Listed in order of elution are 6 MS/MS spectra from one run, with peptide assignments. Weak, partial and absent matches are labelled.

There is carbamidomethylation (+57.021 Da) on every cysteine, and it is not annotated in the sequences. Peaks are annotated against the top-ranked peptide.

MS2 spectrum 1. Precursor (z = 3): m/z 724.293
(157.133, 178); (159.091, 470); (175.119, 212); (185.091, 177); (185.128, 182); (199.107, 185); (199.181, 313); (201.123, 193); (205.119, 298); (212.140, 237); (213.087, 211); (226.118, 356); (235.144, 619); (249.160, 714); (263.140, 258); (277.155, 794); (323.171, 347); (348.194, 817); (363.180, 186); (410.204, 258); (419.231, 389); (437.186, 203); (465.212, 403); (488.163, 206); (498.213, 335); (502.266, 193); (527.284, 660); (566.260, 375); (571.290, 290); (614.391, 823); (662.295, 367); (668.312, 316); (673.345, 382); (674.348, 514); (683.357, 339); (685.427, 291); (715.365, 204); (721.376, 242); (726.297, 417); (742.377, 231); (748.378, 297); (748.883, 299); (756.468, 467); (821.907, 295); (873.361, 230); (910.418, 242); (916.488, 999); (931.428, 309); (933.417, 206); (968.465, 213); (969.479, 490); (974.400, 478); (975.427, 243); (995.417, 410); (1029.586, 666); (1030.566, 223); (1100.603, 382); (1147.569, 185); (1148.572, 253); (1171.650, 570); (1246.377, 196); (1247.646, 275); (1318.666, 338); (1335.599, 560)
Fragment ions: a2 (235.144), y8 (974.400), immonium W (159.091), y6 (726.297), y4 (465.212), y5 (566.260), y6-CH4SO (662.295), b2 (263.140), y7 (873.361), y7(2+) (437.186), y5-CH4SO (502.266)
Rank 1: YVMNDEEWETFCTGM(+15.99)NK as its M+1 isotope
ID confidence: fairly confident
Other candidates: none found
Molecular formula: C92H132N22O33S3
Species: Anaerostipes caccae

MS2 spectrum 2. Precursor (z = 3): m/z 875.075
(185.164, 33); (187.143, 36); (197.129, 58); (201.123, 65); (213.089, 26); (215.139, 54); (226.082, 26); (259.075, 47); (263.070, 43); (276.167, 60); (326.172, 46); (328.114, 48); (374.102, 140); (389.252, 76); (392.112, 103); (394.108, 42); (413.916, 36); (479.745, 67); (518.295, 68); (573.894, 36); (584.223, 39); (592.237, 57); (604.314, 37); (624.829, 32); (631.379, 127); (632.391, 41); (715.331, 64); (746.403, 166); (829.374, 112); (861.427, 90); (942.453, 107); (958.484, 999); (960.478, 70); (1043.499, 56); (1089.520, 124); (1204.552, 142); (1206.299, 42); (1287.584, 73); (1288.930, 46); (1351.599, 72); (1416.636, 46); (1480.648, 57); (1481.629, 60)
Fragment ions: y8 (958.484), y6 (746.403), y10 (1204.552), internal EM(+15.99)D-H2O (374.102), y5 (631.379), y9 (1089.520), b8 (829.374), b9 (942.453), internal EM(+15.99)D (392.112), y7 (861.427), y3 (389.252), y11-CH4SO (1287.584), y11 (1351.599), y4 (518.295), y8(2+) (479.745), internal TV (201.123), b7 (715.331), y2 (276.167), b2-H2O (197.129), y12 (1480.648), b10 (1043.499), b2 (215.139), internal PDD (328.114), y12-CH4SO (1416.636), b3-H2O (326.172), internal M(+15.99)D (263.070), internal M(+15.99)DM (394.108), a2 (187.143), internal PD (213.089)
Rank 1: ITEADGQNITVEM(+15.99)DMPDDIEITR as its M+1 isotope
ID confidence: confident
Other candidates: none found
Molecular formula: C107H176N28O44S2
Species: Anaerostipes caccae

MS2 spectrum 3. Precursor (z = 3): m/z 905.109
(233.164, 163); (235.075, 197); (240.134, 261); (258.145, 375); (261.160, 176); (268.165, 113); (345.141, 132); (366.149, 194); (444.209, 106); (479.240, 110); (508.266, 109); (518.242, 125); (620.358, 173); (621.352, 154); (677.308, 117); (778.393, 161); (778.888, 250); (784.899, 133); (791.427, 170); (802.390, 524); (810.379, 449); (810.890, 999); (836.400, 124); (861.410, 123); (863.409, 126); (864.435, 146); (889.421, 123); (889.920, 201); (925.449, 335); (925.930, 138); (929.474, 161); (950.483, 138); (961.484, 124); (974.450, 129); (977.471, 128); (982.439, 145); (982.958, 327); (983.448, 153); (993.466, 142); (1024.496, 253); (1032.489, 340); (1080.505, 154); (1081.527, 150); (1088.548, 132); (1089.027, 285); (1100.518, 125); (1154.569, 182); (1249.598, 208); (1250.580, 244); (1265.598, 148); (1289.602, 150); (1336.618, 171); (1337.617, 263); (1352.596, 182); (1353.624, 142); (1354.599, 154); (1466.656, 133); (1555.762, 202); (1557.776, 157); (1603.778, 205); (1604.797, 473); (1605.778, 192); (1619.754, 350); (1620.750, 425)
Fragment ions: y15(2+) (810.890), b17 (1604.797), y15 (1620.750), b3 (258.145), y20(2+) (1032.489), y18(2+) (925.449), y19(2+) (982.958), y21(2+) (1089.027), b3-H2O (240.134), y15-CH4SO(2+) (778.888), y17(2+) (889.920), internal SMF (366.149), y5 (620.358), y8-CH4SO (929.474), y21-NH3(2+) (1080.505), y12-CH4SO (1289.602), y7 (864.435), y12 (1353.624), y8 (993.466), y13 (1466.656), internal DAGT (345.141), y19-NH3(2+) (974.450), b5-H2O (518.242), y16(2+) (861.410), y12(2+) (677.308), internal PGL (268.165)
Rank 1: GISMFLVDAGTPGLSTGN(+0.98)EEDKM(+15.99)GIR as its M+1 isotope
ID confidence: leaning
Other candidates: GISMFLVDAGTPGLSTGNEEDKM(+15.99)GIR as its M+2 isotope [doubtful]
Either deamidation, or the instrument picked a heavier isotope.
Species: Anaerostipes caccae

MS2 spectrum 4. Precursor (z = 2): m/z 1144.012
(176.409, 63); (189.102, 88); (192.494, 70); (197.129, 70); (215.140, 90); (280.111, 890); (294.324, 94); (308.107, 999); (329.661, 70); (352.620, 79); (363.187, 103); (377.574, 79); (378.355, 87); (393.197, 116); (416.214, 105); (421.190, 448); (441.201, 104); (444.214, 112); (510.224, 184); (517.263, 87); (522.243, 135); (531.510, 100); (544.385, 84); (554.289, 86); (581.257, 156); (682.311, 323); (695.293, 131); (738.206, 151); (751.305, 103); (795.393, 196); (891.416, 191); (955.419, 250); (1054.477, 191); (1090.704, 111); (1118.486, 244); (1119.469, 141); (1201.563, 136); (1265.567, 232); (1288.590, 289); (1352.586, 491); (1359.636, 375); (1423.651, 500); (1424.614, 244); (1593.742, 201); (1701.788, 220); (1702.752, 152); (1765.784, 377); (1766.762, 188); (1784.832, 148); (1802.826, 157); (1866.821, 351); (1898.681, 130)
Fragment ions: b2 (308.107), a2 (280.111), y12 (1423.651), y11 (1352.586), b3 (421.190), y16 (1765.784), y17 (1866.821), y6 (682.311), y11-CH4SO (1288.590), y8 (955.419), y9 (1118.486), y10 (1265.567), y16-CH4SO (1701.788), y14 (1593.742), y7 (795.393), y4 (510.224), y17-CH4SO (1802.826), y5 (581.257), y10-CH4SO (1201.563), b4 (522.243), a3 (393.197), b7 (751.305), y3 (363.187), internal IT (215.140), y5-CH4SO (517.263), internal IT-H2O (197.129)
Rank 1: CFITN(+0.98)GGIASFYCITAM(+15.99)TDK
ID confidence: fairly confident
Other candidates: none found
Molecular formula: C99H151N23O33S3
Species: Anaerostipes caccae

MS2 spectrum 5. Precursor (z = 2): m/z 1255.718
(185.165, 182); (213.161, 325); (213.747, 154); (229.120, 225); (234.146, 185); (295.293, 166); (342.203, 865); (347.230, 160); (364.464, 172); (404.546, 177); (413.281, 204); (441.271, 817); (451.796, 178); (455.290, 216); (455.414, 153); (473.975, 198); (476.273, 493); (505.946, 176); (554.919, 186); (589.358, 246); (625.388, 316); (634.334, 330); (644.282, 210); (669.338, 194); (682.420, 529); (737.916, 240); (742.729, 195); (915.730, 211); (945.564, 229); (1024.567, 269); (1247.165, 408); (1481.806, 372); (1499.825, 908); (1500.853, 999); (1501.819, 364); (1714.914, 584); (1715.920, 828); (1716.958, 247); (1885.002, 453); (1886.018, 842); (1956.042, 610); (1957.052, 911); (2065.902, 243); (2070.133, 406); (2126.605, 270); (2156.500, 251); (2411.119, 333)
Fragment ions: y18 (1957.052), y13 (1499.825), b3 (342.203), y17 (1886.018), y15 (1715.920), b4 (441.271), b7 (682.420), y4 (476.273), y19 (2070.133), y13-H2O (1481.806), b2 (213.161), b6 (625.388), y5 (589.358), y8 (945.564), internal VE (229.120), y2 (234.146), a2 (185.165), y3 (347.230)
Rank 1: LVEVIAGIN(+0.98)TPQETVDKIIEISK
ID confidence: leaning
Other candidates: LVEVIAGINTPQETVDKIIEISK as its M+1 isotope [doubtful]
Either deamidation, or the instrument picked a heavier isotope.
Species: Anaerostipes caccae

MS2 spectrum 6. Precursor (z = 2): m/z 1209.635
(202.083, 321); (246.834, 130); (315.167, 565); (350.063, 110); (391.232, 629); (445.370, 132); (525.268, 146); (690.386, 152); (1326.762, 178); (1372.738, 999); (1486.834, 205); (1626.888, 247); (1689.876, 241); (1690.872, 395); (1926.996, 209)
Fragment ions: y12 (1372.738), y3 (391.232), b3 (315.167), y15 M+1 (1690.872), b2 (202.083), y15 (1689.876), y6 (690.386), b5-NH3 (525.268)
Rank 1: SNLINWGM(+15.99)LPLTIEEGELPFK as its M+1 isotope
ID confidence: fairly confident
Other candidates: none found
Molecular formula: C111H173N25O33S
Species: Anaerostipes caccae

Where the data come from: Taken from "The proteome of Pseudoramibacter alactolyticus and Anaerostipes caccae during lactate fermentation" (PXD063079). Organisms in this study: Anaerostipes caccae and Pseudoramibacter alactolyticus. The sample: material: cells; time: mid-exponential phase. Proteins were digested with trypsin. The instrument was Q Exactive, and the fragmentation method was HCD.